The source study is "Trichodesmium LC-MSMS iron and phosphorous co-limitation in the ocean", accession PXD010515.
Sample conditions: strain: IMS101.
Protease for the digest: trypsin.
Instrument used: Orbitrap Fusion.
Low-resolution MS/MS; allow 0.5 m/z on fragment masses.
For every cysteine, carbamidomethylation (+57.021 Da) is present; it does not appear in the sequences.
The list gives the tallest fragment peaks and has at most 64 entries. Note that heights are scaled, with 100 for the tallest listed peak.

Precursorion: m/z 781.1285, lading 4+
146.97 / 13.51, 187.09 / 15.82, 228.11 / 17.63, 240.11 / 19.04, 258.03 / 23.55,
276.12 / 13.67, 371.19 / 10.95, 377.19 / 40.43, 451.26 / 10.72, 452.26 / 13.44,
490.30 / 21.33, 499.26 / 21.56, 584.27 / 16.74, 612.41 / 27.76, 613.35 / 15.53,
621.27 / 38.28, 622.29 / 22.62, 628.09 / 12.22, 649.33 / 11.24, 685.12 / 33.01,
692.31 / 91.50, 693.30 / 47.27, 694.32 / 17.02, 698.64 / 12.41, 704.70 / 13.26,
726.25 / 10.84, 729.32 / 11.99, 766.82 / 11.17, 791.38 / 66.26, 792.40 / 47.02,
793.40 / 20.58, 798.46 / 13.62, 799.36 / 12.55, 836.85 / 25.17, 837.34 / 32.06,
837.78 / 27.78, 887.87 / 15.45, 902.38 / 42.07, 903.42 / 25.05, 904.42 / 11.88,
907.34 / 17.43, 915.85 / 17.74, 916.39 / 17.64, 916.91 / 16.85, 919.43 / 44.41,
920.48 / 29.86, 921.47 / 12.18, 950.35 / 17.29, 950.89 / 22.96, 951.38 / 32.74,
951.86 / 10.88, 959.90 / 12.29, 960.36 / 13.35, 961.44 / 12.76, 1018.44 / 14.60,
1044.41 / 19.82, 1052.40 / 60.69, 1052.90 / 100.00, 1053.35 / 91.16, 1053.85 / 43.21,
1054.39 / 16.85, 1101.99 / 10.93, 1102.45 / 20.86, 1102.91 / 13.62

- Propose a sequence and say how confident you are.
  KQEIIGEYQTHETDTGSADVQVAMLTEK
How sure: 0.99
Alternative assignments: none close

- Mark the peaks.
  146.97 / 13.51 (y1), 187.09 / 15.82 (?), 228.11 / 17.63 (?), 240.11 / 19.04 (b2-NH3), 258.03 / 23.55 (?),
276.12 / 13.67 (y2), 371.19 / 10.95 (?), 377.19 / 40.43 (y3), 451.26 / 10.72 (?), 452.26 / 13.44 (?),
490.30 / 21.33 (y4), 499.26 / 21.56 (b4), 584.27 / 16.74 (?), 612.41 / 27.76 (b5), 613.35 / 15.53 (?),
621.27 / 38.28 (y5), 622.29 / 22.62 (?), 628.09 / 12.22 (?), 649.33 / 11.24 (?), 685.12 / 33.01 (?),
692.31 / 91.50 (y6), 693.30 / 47.27 (y6 M+1), 694.32 / 17.02 (?), 698.64 / 12.41 (?), 704.70 / 13.26 (?),
726.25 / 10.84 (?), 729.32 / 11.99 (?), 766.82 / 11.17 (?), 791.38 / 66.26 (y7), 792.40 / 47.02 (?),
793.40 / 20.58 (?), 798.46 / 13.62 (b7), 799.36 / 12.55 (?), 836.85 / 25.17 (b14^2), 837.34 / 32.06 (?),
837.78 / 27.78 (?), 887.87 / 15.45 (b15^2), 902.38 / 42.07 (y8-NH3), 903.42 / 25.05 (y8-NH3 M+1), 904.42 / 11.88 (?),
907.34 / 17.43 (?), 915.85 / 17.74 (b16^2 or b25^3), 916.39 / 17.64 (?), 916.91 / 16.85 (?), 919.43 / 44.41 (y8),
920.48 / 29.86 (y8 M+1), 921.47 / 12.18 (?), 950.35 / 17.29 (?), 950.89 / 22.96 (?), 951.38 / 32.74 (?),
951.86 / 10.88 (?), 959.90 / 12.29 (b17^2), 960.36 / 13.35 (?), 961.44 / 12.76 (?), 1018.44 / 14.60 (y9),
1044.41 / 19.82 (?), 1052.40 / 60.69 (?), 1052.90 / 100.00 (b19^2), 1053.35 / 91.16 (?), 1053.85 / 43.21 (?),
1054.39 / 16.85 (?), 1101.99 / 10.93 (?), 1102.45 / 20.86 (b20^2), 1102.91 / 13.62 (?)

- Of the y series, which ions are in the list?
  y1, y2, y3, y4, y5, y6, y7, y8 and y9.

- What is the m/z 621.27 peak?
  Ion: y5. m/z: 621.27. Corresponds to the last 5 residues (MLTEK), charge 1+.

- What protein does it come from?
  Small ribosomal subunit protein uS15 (rpsO, Q11A13), residues 8 to 35.